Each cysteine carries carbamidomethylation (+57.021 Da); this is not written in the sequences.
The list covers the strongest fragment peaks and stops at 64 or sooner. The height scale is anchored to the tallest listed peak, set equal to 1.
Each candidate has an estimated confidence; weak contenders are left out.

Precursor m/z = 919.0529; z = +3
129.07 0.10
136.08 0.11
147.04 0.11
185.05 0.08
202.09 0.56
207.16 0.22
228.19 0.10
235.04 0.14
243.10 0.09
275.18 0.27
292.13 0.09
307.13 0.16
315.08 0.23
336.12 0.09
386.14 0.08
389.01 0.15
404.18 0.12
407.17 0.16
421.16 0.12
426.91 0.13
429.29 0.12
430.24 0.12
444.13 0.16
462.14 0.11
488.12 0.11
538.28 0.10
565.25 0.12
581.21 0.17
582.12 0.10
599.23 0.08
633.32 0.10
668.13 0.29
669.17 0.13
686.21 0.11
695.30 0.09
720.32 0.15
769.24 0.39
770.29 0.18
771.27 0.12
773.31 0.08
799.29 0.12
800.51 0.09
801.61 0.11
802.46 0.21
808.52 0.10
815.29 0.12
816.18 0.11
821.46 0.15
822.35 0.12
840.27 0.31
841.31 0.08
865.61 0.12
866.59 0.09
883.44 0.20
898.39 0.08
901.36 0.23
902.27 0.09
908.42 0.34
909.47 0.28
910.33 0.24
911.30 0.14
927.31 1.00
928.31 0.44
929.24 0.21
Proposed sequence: SNLEMDSSHQIVCNNVSATSCNCK, confident
Bond coverage: 14 of 23; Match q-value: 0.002; Source protein: Terminal uridylyltransferase 4 (Tut4, B2RX14)
Peak assignments:
mz,ion
927.31,y8
202.09,b2
928.31,y8 iso1
769.24,y6
840.27,y7
668.13,y5
315.08,b3
770.29,y6 iso1
581.21,y4
444.13,b4
307.13,y2
669.17,y5 iso1
865.61,b15++
421.16,y3
565.25,b10++
147.04,y1
129.07,y1-H2O
808.52,b14++
185.05,b2-NH3
841.31,y7 iso1

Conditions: Organism of origin: Mus musculus. Digestion was done with trypsin. Spectra were acquired by HCD fragmentation; the instrument was Orbitrap Fusion Lumos. The fragment scans are low resolution (about ±0.5 m/z).